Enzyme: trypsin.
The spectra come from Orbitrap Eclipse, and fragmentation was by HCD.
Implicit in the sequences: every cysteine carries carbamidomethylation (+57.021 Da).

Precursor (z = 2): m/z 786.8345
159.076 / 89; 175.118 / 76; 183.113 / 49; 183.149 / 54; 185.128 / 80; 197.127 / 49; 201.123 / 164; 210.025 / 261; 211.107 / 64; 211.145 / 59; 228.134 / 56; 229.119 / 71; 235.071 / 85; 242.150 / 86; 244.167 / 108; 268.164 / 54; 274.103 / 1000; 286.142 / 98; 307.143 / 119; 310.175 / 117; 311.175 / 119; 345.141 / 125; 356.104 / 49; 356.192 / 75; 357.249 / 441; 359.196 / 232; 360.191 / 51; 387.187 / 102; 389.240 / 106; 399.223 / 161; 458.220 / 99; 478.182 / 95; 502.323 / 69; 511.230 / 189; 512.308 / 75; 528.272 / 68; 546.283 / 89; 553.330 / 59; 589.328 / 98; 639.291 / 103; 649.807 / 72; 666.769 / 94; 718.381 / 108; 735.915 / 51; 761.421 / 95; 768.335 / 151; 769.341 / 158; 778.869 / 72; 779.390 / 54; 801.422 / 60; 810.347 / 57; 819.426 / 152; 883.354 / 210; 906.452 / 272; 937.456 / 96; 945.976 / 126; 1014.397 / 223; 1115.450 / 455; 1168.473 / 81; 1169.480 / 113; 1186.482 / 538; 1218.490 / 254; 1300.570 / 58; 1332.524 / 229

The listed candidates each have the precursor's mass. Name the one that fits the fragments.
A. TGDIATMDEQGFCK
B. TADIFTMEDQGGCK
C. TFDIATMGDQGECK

A

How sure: 0.99
Interpreted peaks: b2 159.076 | b3 274.103 | y2 307.143 | b4 387.187 | b5 458.220 | y4 511.230 | y5 639.291 | y6 768.335 | y7 883.354 | y8 1014.397 | y9 1115.450 | y10-H2O 1168.473 | y10-H2O M+1 1169.480 | y10 1186.482